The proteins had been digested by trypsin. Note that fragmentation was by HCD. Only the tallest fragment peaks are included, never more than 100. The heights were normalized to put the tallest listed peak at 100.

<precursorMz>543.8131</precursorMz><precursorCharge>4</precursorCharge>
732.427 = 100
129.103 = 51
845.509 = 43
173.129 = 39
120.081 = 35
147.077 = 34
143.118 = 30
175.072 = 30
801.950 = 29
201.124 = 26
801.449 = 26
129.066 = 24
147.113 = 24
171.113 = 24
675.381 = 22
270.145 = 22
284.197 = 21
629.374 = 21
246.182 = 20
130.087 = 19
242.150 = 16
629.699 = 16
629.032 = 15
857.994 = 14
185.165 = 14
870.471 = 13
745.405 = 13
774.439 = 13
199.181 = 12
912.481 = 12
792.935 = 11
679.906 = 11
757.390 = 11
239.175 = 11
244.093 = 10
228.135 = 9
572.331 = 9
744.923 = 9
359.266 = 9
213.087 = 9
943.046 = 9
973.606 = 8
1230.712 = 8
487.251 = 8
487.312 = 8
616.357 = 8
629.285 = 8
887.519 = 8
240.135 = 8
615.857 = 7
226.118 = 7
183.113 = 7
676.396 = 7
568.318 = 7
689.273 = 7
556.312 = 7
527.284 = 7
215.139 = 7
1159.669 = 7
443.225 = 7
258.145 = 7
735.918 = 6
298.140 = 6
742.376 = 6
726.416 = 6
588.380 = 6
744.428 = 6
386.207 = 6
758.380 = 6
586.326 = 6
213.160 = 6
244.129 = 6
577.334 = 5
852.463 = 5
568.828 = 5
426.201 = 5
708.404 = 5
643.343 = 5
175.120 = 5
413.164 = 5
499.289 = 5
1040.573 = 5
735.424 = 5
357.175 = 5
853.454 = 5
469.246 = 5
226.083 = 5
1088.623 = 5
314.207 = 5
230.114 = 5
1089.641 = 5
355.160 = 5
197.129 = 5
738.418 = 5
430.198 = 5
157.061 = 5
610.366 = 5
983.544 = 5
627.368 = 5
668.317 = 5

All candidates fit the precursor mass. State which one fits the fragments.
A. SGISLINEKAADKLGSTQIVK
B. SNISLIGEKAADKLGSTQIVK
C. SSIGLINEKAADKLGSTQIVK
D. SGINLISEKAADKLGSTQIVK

Option C, SSIGLINEKAADKLGSTQIVK.

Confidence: almost certain
Interpreted peaks: y1-H2O at 129.103, y1-NH3 at 130.087, a2 at 147.077, y1 at 147.113, b2-H2O at 157.061, b2 at 175.072, internal SIG-H2O at 240.135, y2 at 246.182, internal SIG at 258.145, b3-H2O at 270.145, internal IGL at 284.197, internal INE at 357.175, y3 at 359.266, internal KAAD at 386.207, internal NEKA at 443.225, y9 2+ at 487.312, y16 3+ at 572.331, y5 at 588.380, y12 2+ at 615.857, y12 2+ 13C at 616.357, y18 3+ at 629.032, y13 2+ at 679.906, y7 at 732.427, y14-H2O 2+ at 735.424, y14-NH3 2+ at 735.918, y14 2+ at 744.428, b16 2+ at 792.935, y15 2+ at 801.449, y15 2+ 13C at 801.950, y8 at 845.509, y16 2+ at 857.994, y18 2+ at 943.046, y9 at 973.606, y10 at 1088.623, y11 at 1159.669, y12 at 1230.712